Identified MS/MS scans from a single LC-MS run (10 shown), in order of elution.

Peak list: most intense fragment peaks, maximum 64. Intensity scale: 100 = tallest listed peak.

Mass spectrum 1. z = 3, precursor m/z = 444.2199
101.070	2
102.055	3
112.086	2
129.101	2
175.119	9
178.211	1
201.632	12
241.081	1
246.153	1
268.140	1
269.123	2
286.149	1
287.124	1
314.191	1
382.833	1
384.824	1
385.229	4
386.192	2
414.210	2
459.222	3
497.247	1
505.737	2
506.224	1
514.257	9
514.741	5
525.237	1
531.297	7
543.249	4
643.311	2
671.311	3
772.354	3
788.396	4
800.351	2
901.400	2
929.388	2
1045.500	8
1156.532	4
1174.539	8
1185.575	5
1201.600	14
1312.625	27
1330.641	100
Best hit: ERQEQEEARR
Chance of being right: 99%
Alternatives: none in contention
Chemical formula: C51H87N21O21
Intensity explained: 77%
Cleavages seen: 8 of 9
Precursor neutral mass: 1329.638 Da
Residues whose order the peaks leave open: A8-R9
Peak annotations: Q immonium = 101.070; a_1 = 102.055; R-NH3 immonium = 112.086; y_1 = 175.119; y_3++ = 201.632; b_2-H2O = 268.140; b_2-NH3 = 269.123; b_2 = 286.149; y_2-NH3 = 314.191; y_3-NH3 = 385.229; y_6-NH3++ = 386.192; b_3 = 414.210; y_7++ = 459.222; y_8-NH3++ = 514.741; b_4-H2O = 525.237; y_4 = 531.297; b_4 = 543.249; y_5-NH3 = 643.311; b_5 = 671.311; a_6 = 772.354; y_6 = 788.396; b_6 = 800.351; a_7 = 901.400; b_7 = 929.388; y_8 = 1045.500; b_9 = 1156.532; y_9 = 1201.600; p = 1330.641

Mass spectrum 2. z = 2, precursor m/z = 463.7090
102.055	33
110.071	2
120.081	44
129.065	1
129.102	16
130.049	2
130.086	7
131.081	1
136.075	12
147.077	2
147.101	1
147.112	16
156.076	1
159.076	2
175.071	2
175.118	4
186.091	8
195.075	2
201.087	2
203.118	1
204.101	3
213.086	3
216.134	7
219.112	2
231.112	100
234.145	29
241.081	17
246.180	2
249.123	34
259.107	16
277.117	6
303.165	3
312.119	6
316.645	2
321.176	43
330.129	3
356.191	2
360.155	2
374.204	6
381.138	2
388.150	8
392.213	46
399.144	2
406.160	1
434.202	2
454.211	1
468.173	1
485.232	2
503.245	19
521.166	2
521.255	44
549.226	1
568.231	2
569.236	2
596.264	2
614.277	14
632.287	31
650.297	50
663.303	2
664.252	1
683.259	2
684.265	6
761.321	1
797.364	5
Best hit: EFEEASSK
Chance of being right: 99%
Alternatives: none in contention
Chemical formula: C39H59N9O17
Intensity explained: 70%
Cleavages seen: 7 of 7
Precursor neutral mass: 925.403 Da
Residues whose order the peaks leave open: none
Peak annotations: a_1 = 102.055; F immonium = 120.081; y_1-H2O = 129.102; y_1-NH3 = 130.086; internal AS-CO = 131.081; internal SS-CO = 147.077; y_1 = 147.112; internal AS = 159.076; internal SS = 175.071; internal EA = 201.087; y_2-H2O = 216.134; y_2 = 234.145; a_2 = 249.123; b_2-H2O = 259.107; b_2 = 277.117; y_3-H2O = 303.165; internal EEA-H2O = 312.119; y_6-H2O++ = 316.645; y_3 = 321.176; internal EEA = 330.129; y_4-H2O = 374.204; b_3-H2O = 388.150; y_4 = 392.213; b_3 = 406.160; y_5-H2O = 503.245; y_5 = 521.255; y_6-H2O = 632.287; y_6 = 650.297; y_7 = 797.364

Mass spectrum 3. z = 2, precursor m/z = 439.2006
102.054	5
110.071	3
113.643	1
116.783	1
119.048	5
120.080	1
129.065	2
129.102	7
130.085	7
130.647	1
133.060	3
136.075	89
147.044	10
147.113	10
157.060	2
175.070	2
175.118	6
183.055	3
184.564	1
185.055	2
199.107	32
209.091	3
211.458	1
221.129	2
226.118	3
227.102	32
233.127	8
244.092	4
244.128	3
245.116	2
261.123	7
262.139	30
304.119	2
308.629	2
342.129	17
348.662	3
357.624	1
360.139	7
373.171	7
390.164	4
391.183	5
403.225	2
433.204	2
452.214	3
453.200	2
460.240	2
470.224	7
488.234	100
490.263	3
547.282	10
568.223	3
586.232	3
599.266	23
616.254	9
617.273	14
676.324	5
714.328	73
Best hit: YPEPEDK
Chance of being right: 99%
Alternatives: none in contention
Chemical formula: C39H56N8O15
Intensity explained: 84%
Cleavages seen: 6 of 6
Precursor neutral mass: 876.387 Da
Residues whose order the peaks leave open: none
Peak annotations: E immonium = 102.054; y_1-H2O = 129.102; y_1-NH3 = 130.085; Y immonium = 136.075; y_1 = 147.113; internal PE-CO = 199.107; internal PE-H2O = 209.091; internal PE = 227.102; a_2 = 233.127; y_2-H2O = 244.128; y_2-NH3 = 245.116; b_2 = 261.123; y_2 = 262.139; internal PED = 342.129; y_6-H2O++ = 348.662; y_3-H2O = 373.171; b_3 = 390.164; y_3 = 391.183; internal PEPE = 453.200; y_4-H2O = 470.224; y_4 = 488.234; internal PEPED = 568.223; y_5-H2O = 599.266; b_5 = 616.254; y_5 = 617.273; y_6 = 714.328

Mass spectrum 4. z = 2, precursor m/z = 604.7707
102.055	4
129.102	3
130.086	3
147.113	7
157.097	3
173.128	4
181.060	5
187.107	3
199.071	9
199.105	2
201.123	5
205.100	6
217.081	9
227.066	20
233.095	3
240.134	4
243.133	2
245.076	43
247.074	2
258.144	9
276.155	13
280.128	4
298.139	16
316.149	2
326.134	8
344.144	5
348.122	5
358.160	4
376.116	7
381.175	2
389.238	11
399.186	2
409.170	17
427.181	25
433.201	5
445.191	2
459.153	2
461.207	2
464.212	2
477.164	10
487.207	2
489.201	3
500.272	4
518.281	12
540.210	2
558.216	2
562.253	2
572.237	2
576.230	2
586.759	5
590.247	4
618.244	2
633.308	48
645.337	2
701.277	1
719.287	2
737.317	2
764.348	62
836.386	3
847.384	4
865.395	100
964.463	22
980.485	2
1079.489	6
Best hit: EDVTMDEIEK
Chance of being right: 99%
Alternatives: none in contention
Chemical formula: C49H81N11O22S
Intensity explained: 82%
Cleavages seen: 9 of 9
Precursor neutral mass: 1207.527 Da
Residues whose order the peaks leave open: none
Peak annotations: a_1 = 102.055; y_1-H2O = 129.102; y_1-NH3 = 130.086; y_1 = 147.113; internal VT-CO = 173.128; internal VT = 201.123; internal TM-CO = 205.100; a_2 = 217.081; b_2-H2O = 227.066; internal TM = 233.095; internal EI = 243.133; b_2 = 245.076; internal MD = 247.074; y_2-H2O = 258.144; y_2 = 276.155; a_3 = 316.149; b_3-H2O = 326.134; b_3 = 344.144; internal TMD = 348.122; internal DEI = 358.160; internal MDE = 376.116; y_3 = 389.238; b_4-H2O = 427.181; y_7++ = 433.201; b_4 = 445.191; internal TMDE = 477.164; internal MDEI = 489.201; y_4-H2O = 500.272; y_4 = 518.281; b_5-H2O = 558.216; b_5 = 576.230; y_5 = 633.308; y_6 = 764.348; y_7-H2O = 847.384; y_7 = 865.395; y_8 = 964.463; y_9 = 1079.489

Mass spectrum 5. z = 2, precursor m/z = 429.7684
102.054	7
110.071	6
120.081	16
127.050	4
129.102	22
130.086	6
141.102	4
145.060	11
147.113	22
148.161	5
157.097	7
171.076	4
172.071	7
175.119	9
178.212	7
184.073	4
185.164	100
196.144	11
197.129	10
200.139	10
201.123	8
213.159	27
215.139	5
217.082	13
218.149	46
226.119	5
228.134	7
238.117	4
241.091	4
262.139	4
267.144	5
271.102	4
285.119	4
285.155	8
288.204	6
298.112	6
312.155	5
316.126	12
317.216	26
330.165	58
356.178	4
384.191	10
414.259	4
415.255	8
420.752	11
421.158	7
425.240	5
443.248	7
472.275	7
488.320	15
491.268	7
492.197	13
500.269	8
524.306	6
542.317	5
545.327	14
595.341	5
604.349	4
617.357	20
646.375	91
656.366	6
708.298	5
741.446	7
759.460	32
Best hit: VLTDIVAK
Chance of being right: 99%
Alternatives: none in contention
Chemical formula: C39H71N9O12
Intensity explained: 63%
Cleavages seen: 6 of 7
Precursor neutral mass: 857.522 Da
Residues whose order the peaks leave open: D4-I5
Peak annotations: y_1-H2O = 129.102; y_1-NH3 = 130.086; y_1 = 147.113; a_2 = 185.164; internal LT-H2O = 197.129; y_2-H2O = 200.139; y_2-NH3 = 201.123; b_2 = 213.159; internal LT = 215.139; internal TD = 217.082; y_2 = 218.149; internal LTD-H2O = 312.155; y_3 = 317.216; internal LTD = 330.165; internal LTDI = 443.248; b_5-H2O = 524.306; b_5 = 542.317; y_5 = 545.327; y_6 = 646.375; y_7-H2O = 741.446; y_7 = 759.460

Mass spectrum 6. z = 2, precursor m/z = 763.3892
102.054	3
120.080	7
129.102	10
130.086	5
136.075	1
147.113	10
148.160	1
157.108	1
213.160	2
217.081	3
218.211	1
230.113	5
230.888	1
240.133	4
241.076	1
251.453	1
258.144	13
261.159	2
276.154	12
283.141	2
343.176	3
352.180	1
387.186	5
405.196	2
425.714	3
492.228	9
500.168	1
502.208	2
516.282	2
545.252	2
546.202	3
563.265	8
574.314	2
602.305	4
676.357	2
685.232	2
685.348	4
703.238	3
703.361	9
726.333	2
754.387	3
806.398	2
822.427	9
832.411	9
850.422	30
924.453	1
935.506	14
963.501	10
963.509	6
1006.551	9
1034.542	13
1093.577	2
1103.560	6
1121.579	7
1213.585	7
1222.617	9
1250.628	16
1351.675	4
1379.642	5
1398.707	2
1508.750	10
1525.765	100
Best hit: RC(+57.02)TALTFIASEEK
Chance of being right: 99%
Alternatives: none in contention
Chemical formula: C65H108N18O22S
Intensity explained: 83%
Cleavages seen: 8 of 12
Precursor neutral mass: 1524.764 Da
Residues whose order the peaks leave open: R1-L5
Peak annotations: E immonium = 102.054; F immonium = 120.080; y_1-H2O = 129.102; y_1-NH3 = 130.086; y_1 = 147.113; internal SE = 217.081; y_2-H2O = 258.144; internal FI = 261.159; y_2 = 276.154; b_6-H2O++ = 343.176; b_6++ = 352.180; y_3-H2O = 387.186; y_3 = 405.196; b_7++ = 425.714; y_4 = 492.228; y_5-H2O = 545.252; y_5 = 563.265; a_5 = 574.314; b_5 = 602.305; y_6 = 676.357; b_6 = 703.361; p-H2O++ = 754.387; y_7-NH3 = 806.398; a_7 = 822.427; b_7-H2O = 832.411; b_7 = 850.422; y_8 = 924.453; a_8 = 935.506; b_8 = 963.509; a_9 = 1006.551; b_9 = 1034.542; a_10 = 1093.577; b_10-H2O = 1103.560; b_10 = 1121.579; a_11 = 1222.617; b_11 = 1250.628; b_12 = 1379.642; p = 1525.765

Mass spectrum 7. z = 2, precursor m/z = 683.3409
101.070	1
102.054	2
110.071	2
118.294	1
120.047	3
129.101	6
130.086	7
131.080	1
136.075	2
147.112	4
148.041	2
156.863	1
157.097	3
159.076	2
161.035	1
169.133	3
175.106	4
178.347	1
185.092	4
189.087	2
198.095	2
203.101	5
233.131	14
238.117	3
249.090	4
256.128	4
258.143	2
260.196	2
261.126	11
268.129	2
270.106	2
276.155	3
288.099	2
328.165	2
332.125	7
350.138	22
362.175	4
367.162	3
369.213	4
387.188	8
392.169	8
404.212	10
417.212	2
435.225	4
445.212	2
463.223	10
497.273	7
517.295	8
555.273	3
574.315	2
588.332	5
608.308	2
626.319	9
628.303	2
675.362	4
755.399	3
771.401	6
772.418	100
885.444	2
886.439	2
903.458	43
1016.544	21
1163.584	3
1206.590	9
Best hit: TTM(+15.99)IMPSALQEK
Chance of being right: 99%
Alternatives: none in contention
Chemical formula: C57H100N14O20S2
Intensity explained: 83%
Cleavages seen: 10 of 11
Precursor neutral mass: 1364.667 Da
Residues whose order the peaks leave open: none
Peak annotations: Q immonium = 101.070; E immonium = 102.054; y_1-H2O = 129.101; y_1-NH3 = 130.086; internal SA-CO = 131.080; y_1 = 147.112; internal SA = 159.076; a_2 = 175.106; b_2-H2O = 185.092; b_2 = 203.101; internal M(+15.99)I-CO = 233.131; internal PSA-H2O = 238.117; internal TM(+15.99) = 249.090; internal PSA = 256.128; y_2-H2O = 258.143; internal M(+15.99)I = 261.126; y_2 = 276.155; b_3-H2O = 332.125; b_3 = 350.138; internal TM(+15.99)I = 362.175; internal PSAL = 369.213; y_3-NH3 = 387.188; internal M(+15.99)IM = 392.169; y_3 = 404.212; a_4 = 435.225; b_4-H2O = 445.212; b_4 = 463.223; internal PSALQ = 497.273; y_4 = 517.295; y_5 = 588.332; y_6 = 675.362; y_7-NH3 = 755.399; y_7 = 772.418; y_8-H2O = 885.444; y_8-NH3 = 886.439; y_8 = 903.458; y_9 = 1016.544; y_10 = 1163.584

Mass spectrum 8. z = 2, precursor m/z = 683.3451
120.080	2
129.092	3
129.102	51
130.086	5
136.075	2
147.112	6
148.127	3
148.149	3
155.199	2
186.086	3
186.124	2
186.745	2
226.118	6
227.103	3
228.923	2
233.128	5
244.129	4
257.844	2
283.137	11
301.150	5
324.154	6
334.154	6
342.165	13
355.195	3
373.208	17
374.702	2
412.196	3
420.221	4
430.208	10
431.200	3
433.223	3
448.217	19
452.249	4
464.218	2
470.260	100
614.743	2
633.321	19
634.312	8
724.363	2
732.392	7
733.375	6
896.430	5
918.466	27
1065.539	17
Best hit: GDKFWVYPPEK
Chance of being right: 99%
Alternatives: none in contention
Chemical formula: C67H92N14O17
Intensity explained: 83%
Cleavages seen: 7 of 10
Precursor neutral mass: 1364.676 Da
Residues whose order the peaks leave open: G1-K3, P9-E10
Peak annotations: F immonium = 120.080; y_1-H2O = 129.102; y_1-NH3 = 130.086; Y immonium = 136.075; y_1 = 147.112; internal PE = 227.103; internal DK = 244.129; b_3-H2O = 283.137; b_3 = 301.150; internal PPE = 324.154; internal FW = 334.154; y_3-H2O = 355.195; y_3 = 373.208; a_4 = 420.221; b_4-H2O = 430.208; internal FWV = 433.223; b_4 = 448.217; y_4-H2O = 452.249; y_4 = 470.260; y_5 = 633.321; y_6 = 732.392; b_6 = 733.375; b_7 = 896.430; y_7 = 918.466; y_8 = 1065.539

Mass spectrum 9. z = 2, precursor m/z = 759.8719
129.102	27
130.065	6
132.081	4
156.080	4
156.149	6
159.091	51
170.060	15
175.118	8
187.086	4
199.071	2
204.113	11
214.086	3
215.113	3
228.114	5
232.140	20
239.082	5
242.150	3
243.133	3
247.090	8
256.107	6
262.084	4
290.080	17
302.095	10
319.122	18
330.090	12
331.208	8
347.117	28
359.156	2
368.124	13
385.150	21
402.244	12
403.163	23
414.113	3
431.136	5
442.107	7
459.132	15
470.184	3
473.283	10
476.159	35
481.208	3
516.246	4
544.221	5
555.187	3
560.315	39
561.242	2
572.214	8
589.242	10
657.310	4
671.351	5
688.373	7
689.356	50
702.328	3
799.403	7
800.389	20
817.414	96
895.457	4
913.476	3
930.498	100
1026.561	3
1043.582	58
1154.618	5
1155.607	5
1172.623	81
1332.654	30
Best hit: WC(+57.02)ELLQESAAVGR
Chance of being right: 99%
Alternatives: none in contention
Chemical formula: C65H103N19O21S
Intensity explained: 77%
Cleavages seen: 12 of 12
Precursor neutral mass: 1517.729 Da
Residues whose order the peaks leave open: none
Peak annotations: W immonium = 159.091; y_1 = 175.118; y_2-NH3 = 215.113; y_2 = 232.140; internal LQ = 242.150; internal EL = 243.133; internal C(+57.02)E-CO = 262.084; internal C(+57.02)E = 290.080; a_2 = 319.122; y_3 = 331.208; b_2 = 347.117; internal ESAA = 359.156; y_4 = 402.244; internal C(+57.02)EL = 403.163; y_5 = 473.283; b_3 = 476.159; internal C(+57.02)ELL = 516.246; y_6 = 560.315; b_4 = 589.242; y_7-H2O = 671.351; y_7 = 689.356; b_5 = 702.328; y_8-H2O = 799.403; y_8-NH3 = 800.389; y_8 = 817.414; y_9-NH3 = 913.476; y_9 = 930.498; y_10-NH3 = 1026.561; y_10 = 1043.582; y_11-H2O = 1154.618; y_11-NH3 = 1155.607; y_11 = 1172.623; y_12 = 1332.654

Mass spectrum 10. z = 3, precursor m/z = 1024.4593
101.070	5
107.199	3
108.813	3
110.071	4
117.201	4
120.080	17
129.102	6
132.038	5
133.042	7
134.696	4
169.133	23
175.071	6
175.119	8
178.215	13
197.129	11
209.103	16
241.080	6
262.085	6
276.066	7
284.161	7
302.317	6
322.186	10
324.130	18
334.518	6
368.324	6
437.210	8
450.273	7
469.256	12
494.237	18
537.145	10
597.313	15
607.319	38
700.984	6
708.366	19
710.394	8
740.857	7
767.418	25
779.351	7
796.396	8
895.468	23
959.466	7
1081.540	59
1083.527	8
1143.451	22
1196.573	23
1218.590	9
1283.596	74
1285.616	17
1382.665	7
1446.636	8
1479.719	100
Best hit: AHDLGITC(+57.02)C(+57.02)DFSSQPVSDGEQGLQFFR
Chance of being right: 99%
Alternatives: none in contention
Chemical formula: C131H195N37O45S2
Intensity explained: 80%
Cleavages seen: 19 of 26
Precursor neutral mass: 3070.356 Da
Residues whose order the peaks leave open: A1-H2, C8-D10, F11-Q14, G19-E20
Peak annotations: Q immonium = 101.070; H immonium = 110.071; F immonium = 120.080; C(cam) immonium = 133.042; internal PV-CO = 169.133; internal SS = 175.071; y_1 = 175.119; internal PV = 197.129; b_2 = 209.103; internal TC(+57.02) = 262.085; internal C(+57.02)D = 276.066; internal PVS = 284.161; y_2 = 322.186; b_3 = 324.130; b_4 = 437.210; y_3 = 469.256; b_5 = 494.237; internal TC(+57.02)C(+57.02)D = 537.145; y_4 = 597.313; b_6 = 607.319; b_7 = 708.366; y_5 = 710.394; y_6 = 767.418; y_7 = 895.468; y_9 = 1081.540; b_10 = 1143.451; y_10 = 1196.573; y_11 = 1283.596; y_12 = 1382.665; y_13 = 1479.719

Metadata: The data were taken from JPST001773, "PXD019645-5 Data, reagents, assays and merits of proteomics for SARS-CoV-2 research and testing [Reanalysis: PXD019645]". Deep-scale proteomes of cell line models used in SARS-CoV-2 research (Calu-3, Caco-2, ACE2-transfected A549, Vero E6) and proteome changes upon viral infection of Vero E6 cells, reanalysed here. Digestion enzyme: trypsin. Mass spectrometer: Orbitrap Fusion Lumos.